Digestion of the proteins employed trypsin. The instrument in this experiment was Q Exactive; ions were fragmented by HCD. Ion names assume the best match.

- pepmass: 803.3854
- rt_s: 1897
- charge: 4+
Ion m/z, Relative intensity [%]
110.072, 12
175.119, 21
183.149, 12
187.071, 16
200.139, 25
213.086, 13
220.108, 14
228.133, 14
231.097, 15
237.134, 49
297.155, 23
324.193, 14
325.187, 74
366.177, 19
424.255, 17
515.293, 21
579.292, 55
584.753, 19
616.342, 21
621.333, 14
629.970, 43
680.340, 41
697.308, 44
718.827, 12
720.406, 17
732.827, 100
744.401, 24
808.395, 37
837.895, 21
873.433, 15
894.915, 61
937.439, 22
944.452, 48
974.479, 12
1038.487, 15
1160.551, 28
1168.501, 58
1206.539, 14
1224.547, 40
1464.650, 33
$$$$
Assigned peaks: 175.119 = y1, 579.292 = y5, 680.340 = y6, 808.395 = y7, 937.439 = y8, 1038.487 = y9, 1224.547 = y11, 237.134 = b2, 366.177 = b3, 1168.501 = b10, 584.753 = b10++, 697.308 = b12++, 1464.650 = b13, 732.827 = b13++, 837.895 = b15++, 894.915 = b16++, 944.452 = b17++, 629.970 = b17+++, 515.293 = y5-CH4SO, 616.342 = y6-CH4SO, 744.401 = y7-CH4SO, 1160.551 = y11-CH4SO, 1206.539 = y11-H2O, 187.071 = GE internal, 200.139 = LN-CO internal, 213.086 = ET-H2O internal, 228.133 = LN internal, 231.097 = ET internal, 297.155 = PQA internal, 325.187 = PLN internal, 424.255 = PLNV internal, 621.333 = PQAPLN internal, 110.072 = imm. H
Match: VHEQTYSHGEPQAPLNVVGETEQTGTM(+15.99)VR 99%
PTMs: oxidation on M27
Elemental formula: C135H212N40O49S
Share of listed intensity explained: 92%
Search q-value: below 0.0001
Measured neutral mass: 3209.512 Da